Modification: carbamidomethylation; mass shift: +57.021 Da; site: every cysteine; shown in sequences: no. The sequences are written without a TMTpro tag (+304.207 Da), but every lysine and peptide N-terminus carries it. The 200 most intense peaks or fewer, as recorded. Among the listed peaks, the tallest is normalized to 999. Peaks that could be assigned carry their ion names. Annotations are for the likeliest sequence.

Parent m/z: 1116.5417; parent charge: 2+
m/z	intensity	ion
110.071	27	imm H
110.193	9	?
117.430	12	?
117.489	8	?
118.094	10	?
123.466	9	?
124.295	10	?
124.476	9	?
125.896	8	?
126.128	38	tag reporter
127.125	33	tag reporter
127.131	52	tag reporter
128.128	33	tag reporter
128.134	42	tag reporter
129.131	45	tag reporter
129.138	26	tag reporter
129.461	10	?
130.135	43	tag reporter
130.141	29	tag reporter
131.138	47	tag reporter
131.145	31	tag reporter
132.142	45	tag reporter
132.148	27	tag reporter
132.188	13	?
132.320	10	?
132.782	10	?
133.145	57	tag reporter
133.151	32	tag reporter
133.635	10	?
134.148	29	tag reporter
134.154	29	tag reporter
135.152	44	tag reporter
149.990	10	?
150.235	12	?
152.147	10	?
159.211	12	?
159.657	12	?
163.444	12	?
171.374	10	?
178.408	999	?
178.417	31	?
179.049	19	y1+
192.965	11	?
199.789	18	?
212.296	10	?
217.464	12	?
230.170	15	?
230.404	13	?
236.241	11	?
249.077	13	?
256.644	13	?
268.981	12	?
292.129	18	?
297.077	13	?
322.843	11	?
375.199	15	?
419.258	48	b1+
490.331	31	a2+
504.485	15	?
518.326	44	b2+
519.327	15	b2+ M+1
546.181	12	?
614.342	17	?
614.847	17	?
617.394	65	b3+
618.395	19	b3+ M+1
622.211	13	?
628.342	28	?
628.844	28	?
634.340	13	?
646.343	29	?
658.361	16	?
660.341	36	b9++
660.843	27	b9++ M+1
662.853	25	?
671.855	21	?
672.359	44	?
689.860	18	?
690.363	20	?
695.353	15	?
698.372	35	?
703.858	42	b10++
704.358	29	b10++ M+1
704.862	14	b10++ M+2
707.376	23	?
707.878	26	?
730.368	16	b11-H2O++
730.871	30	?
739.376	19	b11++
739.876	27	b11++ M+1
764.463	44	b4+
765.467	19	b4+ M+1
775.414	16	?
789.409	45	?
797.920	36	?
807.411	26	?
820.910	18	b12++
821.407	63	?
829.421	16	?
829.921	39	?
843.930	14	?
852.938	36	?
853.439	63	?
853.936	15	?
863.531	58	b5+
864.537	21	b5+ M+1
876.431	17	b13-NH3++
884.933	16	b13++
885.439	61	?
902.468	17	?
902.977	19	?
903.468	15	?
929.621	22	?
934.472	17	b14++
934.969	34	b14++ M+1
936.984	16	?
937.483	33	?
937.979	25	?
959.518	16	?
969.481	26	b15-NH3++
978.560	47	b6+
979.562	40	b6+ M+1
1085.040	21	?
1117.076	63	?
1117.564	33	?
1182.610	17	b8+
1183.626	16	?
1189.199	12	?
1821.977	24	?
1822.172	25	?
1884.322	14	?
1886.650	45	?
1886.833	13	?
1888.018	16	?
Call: NVVFVDM[Oxidation]GHSAYQVSVC
Chance of being right: 0.99
PTMs: oxidation on M7
Chemical formula: C91[13C]7H151N23[15N]2O30S2
Calculated mass: 2231.0676 Da
Error: +0.6 ppm
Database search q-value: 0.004
Taxon: Homo sapiens
Order not shown by the fragments: M7-G8, S15-V16

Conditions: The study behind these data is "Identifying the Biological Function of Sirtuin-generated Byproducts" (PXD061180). Sample species: Homo sapiens. Sample details: strain: HCT116; material: cell lysate; extract: soluble fraction after 48-58 °C heat gradient; multiplexed treatments: water control, O-acetyl-ADP-ribose, ADP-ribose, nicotinamide, NAD, AMP (1 mM each). Protease used: trypsin. Measured on Orbitrap Fusion Lumos (HCD).